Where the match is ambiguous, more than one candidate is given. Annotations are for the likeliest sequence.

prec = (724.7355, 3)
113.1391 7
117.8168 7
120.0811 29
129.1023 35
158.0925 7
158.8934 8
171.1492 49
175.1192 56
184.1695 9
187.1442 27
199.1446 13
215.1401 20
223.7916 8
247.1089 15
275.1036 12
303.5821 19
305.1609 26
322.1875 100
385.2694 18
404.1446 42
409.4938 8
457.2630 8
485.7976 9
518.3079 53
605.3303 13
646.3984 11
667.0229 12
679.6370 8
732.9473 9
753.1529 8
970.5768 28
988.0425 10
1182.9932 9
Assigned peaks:
120.08	imm F
158.09	y_1-NH3
171.15	a_2
175.12	y_1
199.14	b_2
305.16	y_2-NH3
322.19	y_2
485.80	y_8++
518.31	y_4
646.40	y_5
970.58	y_8
ID: VVNGEM(+15.99)SLKDLPNLKPVFR
Match confidence: 0.90
Mass error: +3.4 ppm
Share of listed intensity explained: 55%
Backbone bonds with an ion: 6 of 18
Protein match: Large ribosomal subunit protein uL30 (rpl30, Q9HH78)
Protein positions: 100-118
Protein's organism: Pyrococcus furiosus
Measured neutral mass: 2171.185 Da
Stretches of unproven order: N3-L11, P12-L14, P16-V17

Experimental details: The sample was obtained from Pyrococcus furiosus. The sample: strain: HisOnly; material: His-tag affinity eluate from cell lysate; genotype: plasmid expressing 6xHis-tag only; treatment: pulldown bait: His-tag only (control); time: 12 hours growth; medium: half-strength SME with yeast extract, peptone, pyruvate; setting: 95 °C, anaerobic. Proteolytic enzyme: trypsin. These spectra were measured on Q Exactive HF.